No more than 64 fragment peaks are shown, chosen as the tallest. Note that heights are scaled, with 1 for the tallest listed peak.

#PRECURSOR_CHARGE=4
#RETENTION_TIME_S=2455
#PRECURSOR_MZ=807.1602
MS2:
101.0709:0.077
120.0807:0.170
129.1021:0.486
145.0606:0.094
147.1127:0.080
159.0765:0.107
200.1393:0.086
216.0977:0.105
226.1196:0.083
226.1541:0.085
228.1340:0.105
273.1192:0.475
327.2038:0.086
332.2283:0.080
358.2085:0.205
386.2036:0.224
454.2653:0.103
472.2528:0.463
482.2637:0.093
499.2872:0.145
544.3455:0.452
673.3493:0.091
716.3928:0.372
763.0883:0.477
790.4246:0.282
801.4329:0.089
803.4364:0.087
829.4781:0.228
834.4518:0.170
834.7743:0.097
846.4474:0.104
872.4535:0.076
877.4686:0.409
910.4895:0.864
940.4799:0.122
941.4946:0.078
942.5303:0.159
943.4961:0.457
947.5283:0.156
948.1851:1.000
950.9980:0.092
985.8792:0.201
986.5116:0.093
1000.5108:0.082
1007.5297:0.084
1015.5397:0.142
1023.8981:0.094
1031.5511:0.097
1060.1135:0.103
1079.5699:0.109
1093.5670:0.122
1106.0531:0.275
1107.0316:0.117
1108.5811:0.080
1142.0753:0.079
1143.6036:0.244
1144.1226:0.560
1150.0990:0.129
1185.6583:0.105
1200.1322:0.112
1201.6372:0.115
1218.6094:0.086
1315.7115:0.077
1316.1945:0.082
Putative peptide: SGAFWKLPQPDLFGKYFNGEPGGWVDKGK
ID confidence: high
Elemental formula: C154H217N37O40
Theoretical neutral mass: 3224.6084 Da
Precursor mass error: +1.0 ppm
Explained intensity: 24%
Organism: Akkermansia muciniphila
Precursor neutral mass: 3224.612 Da
Residues whose order the peaks leave open: S1-G2, F4-L7, P8-Q9, P10-E20, G22-D26, K27-G28
Fragment annotation: {"immonium Q": 101.07, "immonium F": 120.08, "y1-H2O": 129.10, "b2": 145.06, "y1": 147.11, "b3": 216.10, "y3": 332.23, "y9 2+": 472.25, "b7": 790.42, "y8": 846.45, "y9": 943.50, "b9": 1015.54, "y20 2+": 1106.05, "b20 2+": 1142.08, "y22 2+": 1218.61}
Probably mixed in: TGNILVEVDPKYFRPAEVEQLLGDPTKAK/4 at m/z 807.69, with b2 159.08, b3 273.12, b4 386.20, b5 499.29, y5 544.35, y7 716.39, y8 829.48, b9 941.49

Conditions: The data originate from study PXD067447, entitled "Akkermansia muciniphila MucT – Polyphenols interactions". Sample organism: Akkermansia muciniphila ATCC BAA-835. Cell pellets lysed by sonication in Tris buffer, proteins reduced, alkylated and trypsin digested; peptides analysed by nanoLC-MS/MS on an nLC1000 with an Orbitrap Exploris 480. The digesting enzyme was trypsin. Instrument: Orbitrap Exploris 480, HCD.